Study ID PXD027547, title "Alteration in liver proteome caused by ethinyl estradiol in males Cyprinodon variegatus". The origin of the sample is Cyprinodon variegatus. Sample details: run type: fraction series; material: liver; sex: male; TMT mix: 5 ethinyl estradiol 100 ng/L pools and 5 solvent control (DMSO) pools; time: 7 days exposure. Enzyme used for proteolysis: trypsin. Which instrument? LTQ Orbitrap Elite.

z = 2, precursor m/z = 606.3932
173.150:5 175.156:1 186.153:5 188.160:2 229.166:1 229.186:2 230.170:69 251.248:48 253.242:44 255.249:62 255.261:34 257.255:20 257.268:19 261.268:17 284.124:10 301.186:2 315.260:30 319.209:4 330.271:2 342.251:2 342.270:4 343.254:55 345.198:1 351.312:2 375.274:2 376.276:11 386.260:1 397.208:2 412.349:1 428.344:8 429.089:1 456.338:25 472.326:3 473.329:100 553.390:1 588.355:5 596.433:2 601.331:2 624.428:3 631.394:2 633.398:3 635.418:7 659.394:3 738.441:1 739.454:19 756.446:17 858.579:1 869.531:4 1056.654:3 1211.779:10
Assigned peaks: y1 +K(tmt) 376.28, y2 +P 473.33, y3 +D 588.36, y4 +A 659.39, y5 +P 756.45, y6 +L 869.53, b1 +(tmt)-L 343.25, b2 +L 456.34, b3 +P 553.39, b4 +A 624.43, b5 +D 739.45, y5-H2O 738.44, a1 315.26, a2 428.34, a4 596.43, precursor 1211.78, internal PAD 284.12, internal LPAD 397.21, intact tag 230.17
Best match: (tmt)-LLPADPK(tmt), 99%
Modified residues: a TMT 6/10/11-plex tag on the N-terminus and a TMT 6/10/11-plex tag on K7; Molecular formula: C51[13C]8H100N10[15N]2O14; Intensity explained: 55%; Cleavages seen: 6 of 6; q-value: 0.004; Organism: Cyprinodon variegatus; Neutral mass: 1210.772 Da